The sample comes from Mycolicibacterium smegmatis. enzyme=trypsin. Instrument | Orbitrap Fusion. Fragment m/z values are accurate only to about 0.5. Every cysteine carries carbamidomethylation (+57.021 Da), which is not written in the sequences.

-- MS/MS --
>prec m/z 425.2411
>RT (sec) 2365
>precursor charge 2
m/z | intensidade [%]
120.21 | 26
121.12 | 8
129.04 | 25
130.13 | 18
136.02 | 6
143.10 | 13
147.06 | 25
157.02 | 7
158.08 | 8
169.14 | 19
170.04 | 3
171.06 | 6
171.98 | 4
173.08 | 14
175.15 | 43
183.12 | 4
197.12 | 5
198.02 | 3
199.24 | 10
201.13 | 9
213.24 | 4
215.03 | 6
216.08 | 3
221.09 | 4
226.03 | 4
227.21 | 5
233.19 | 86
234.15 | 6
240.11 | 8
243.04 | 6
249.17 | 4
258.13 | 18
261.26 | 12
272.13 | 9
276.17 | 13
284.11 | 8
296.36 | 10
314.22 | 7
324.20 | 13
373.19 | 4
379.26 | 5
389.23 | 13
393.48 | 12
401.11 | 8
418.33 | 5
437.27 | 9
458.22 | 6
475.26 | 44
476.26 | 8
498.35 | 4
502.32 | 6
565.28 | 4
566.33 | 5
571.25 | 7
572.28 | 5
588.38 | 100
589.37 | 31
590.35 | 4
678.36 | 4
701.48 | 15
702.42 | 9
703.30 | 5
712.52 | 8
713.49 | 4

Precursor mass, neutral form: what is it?
The expression (m/z − 1.00728) × 2 evaluates to 848.468 Da.

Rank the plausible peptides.
M[Oxidation]LSILEK [very strong]

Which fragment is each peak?
- 147.06: y1
- 276.17: y2
- 389.23: y3
- 502.32: y4
- 589.37: y5
- 702.42: y6
- 261.26: b2
- 129.04: y1-18
- 258.13: y2-18
- 243.04: b2-18
- 233.19: a2
- 590.35: y5 13C

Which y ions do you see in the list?
y1, y2, y3, y4, y5 and y6.

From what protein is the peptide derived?
Oxidoreductase alpha (Molybdopterin) subunit (MSMEI_4549, I7FQI9), residues 246 to 252; the same sequence is also encoded elsewhere (other genes: 1).